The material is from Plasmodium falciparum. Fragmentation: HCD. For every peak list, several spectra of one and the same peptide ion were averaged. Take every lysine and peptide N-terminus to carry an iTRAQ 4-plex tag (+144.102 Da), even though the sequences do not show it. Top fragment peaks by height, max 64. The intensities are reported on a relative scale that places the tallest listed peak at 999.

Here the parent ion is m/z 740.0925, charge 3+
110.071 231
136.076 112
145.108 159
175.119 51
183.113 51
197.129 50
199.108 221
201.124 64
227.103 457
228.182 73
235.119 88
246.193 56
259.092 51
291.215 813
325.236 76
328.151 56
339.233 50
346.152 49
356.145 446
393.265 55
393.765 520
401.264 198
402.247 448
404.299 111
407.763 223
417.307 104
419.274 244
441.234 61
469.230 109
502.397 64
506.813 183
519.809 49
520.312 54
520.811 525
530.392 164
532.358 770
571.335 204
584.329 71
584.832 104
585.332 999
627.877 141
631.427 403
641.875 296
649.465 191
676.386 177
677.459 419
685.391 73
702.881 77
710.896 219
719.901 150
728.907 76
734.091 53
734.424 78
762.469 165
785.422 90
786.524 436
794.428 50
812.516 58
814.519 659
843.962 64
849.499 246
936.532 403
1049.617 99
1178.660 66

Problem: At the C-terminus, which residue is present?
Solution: Lysine, symbol K.

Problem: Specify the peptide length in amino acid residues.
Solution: Residues: 15.

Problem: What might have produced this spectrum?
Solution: KLFHPEEISSMVLQK
Certainty: secure, 99%

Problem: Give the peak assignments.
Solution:
291.215: y1
419.274: y2
532.358: y3
631.427: y4
762.469: y5
849.499: y6
936.532: y7
1049.617: y8
1178.660: y9
702.881: y11^2+
417.307: b1
530.392: b2
677.459: b3
339.233: b3^2+
814.519: b4
407.763: b4^2+
520.811: b6^2+
585.332: b7^2+
641.875: b8^2+
685.391: b9^2+
728.907: b10^2+
794.428: b11^2+
843.962: b12^2+
401.264: y2-H2O
402.247: y2-NH3
676.386: b9-H2O^2+
719.901: b10-H2O^2+
785.422: b11-H2O^2+
502.397: a2
649.465: a3
786.524: a4
734.091: precursor-H2O^3+
734.424: precursor-NH3^3+
183.113: int. IS-H2O
199.108: int. PE-CO
201.124: int. IS
227.103: int. PE
235.119: int. HP
259.092: int. EE
356.145: int. PEE
469.230: int. PEEI
110.071: immonium H
145.108: cleaved tag

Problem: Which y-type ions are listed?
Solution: y1, y2, y3, y4, y5, y6, y7, y8, y9 and y11.

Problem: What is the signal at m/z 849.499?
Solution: The ion y6 gives the peak at m/z 849.499; it corresponds to the last 6 residues (SMVLQK), charge 1+.